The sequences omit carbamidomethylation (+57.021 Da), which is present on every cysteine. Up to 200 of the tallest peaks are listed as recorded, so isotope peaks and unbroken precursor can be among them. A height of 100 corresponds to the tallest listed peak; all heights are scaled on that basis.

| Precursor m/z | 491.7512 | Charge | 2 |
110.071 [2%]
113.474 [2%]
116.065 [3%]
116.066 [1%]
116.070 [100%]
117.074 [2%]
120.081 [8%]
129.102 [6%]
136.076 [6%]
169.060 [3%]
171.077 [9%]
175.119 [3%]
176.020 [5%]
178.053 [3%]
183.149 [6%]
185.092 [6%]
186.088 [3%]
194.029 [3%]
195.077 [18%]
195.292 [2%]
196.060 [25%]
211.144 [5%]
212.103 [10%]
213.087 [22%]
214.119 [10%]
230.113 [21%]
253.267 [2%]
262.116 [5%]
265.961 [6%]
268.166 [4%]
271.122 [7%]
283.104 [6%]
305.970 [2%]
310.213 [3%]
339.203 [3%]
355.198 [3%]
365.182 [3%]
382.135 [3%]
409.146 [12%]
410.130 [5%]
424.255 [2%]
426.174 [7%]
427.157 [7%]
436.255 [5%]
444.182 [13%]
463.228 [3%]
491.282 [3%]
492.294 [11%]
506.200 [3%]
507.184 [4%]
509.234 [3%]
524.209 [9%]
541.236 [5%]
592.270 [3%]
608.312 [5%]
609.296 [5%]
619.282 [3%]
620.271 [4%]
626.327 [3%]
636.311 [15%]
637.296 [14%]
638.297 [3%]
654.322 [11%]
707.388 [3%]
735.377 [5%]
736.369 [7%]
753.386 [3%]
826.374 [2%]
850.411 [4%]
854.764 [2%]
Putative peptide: QGNSGPLVNP
Chance of being right: 99%
Alternatives: none
Chemical formula: C41H67N13O15; Theoretical neutral mass: 981.4880 Da; Mass error: -0.1 ppm; Intensity explained: 59%; Cleavages seen: 6 of 9; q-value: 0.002; Taxon: Glycine max; Termini: one end was not made by the enzyme; Order not shown by the fragments: Q1-G2, N3-G5
Ions assigned:
* 116.070 = y1
* 117.074 = y1 isotope
* 169.060 = b2-NH3
* 183.149 = int. PL-CO
* 186.088 = b2
* 211.144 = int. PL
* 212.103 = y2-H2O
* 213.087 = y2-NH3
* 214.119 = int. VN
* 230.113 = y2
* 268.166 = int. GPL
* 283.104 = b3-NH3
* 310.213 = int. PLV
* 355.198 = int. SGPL
* 424.255 = y4-H2O
* 426.174 = b5-H2O
* 427.157 = b5-NH3
* 444.182 = b5
* 524.209 = b6-NH3
* 541.236 = b6
* 626.327 = a7
* 636.311 = b7-H2O
* 637.296 = b7-NH3
* 638.297 = b7-NH3 isotope
* 654.322 = b7
* 735.377 = b8-H2O
* 736.369 = b8-NH3
* 753.386 = b8
* 850.411 = b9-NH3

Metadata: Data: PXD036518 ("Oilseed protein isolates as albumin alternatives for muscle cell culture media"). Digestion of the proteins employed trypsin. Mass spectrometer Orbitrap Exploris 480, fragmentation HCD.